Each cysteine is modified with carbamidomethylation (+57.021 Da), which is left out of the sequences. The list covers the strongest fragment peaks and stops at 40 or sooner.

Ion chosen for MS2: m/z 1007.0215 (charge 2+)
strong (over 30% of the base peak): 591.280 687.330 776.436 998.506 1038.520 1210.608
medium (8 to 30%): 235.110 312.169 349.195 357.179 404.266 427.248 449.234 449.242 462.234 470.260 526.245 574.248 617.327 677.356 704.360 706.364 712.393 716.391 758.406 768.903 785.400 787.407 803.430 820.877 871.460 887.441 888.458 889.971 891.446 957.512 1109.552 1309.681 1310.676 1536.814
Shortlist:
- SFLENLVTAFDVGSEKTR: 0.99
PTMs: none; Elemental formula: C89H141N23O30; Calculated mass: 2012.0215 Da; Error: +3.5 ppm; Intensity explained: 77%; Bond coverage: 11 of 17; Measured neutral mass: 2012.028 Da
Marked peaks: 235.110 b2+, 357.179 internal-LEN, 404.266 y3+, 470.260 internal-LENL, 574.248 b5-NH3+, 591.280 b5+, 677.356 y6+, 687.330 b6-NH3+, 704.360 b6+, 758.406 y7-H2O+, 768.903 y14++, 776.436 y7+, 803.430 b7+, 887.441 b8-NH3+, 889.971 y16++, 891.446 y8+, 957.512 b9-H2O+, 998.506 parent-NH3++, 1038.520 y9+, 1109.552 y10+, 1210.608 y11+, 1309.681 y12+, 1310.676 y12+ iso1, 1536.814 y14+

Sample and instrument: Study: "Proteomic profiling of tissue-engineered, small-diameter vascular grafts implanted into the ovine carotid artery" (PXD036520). Organism of origin: Ovis aries. Protein cleavage by trypsin. Instrument of acquisition: timsTOF Pro.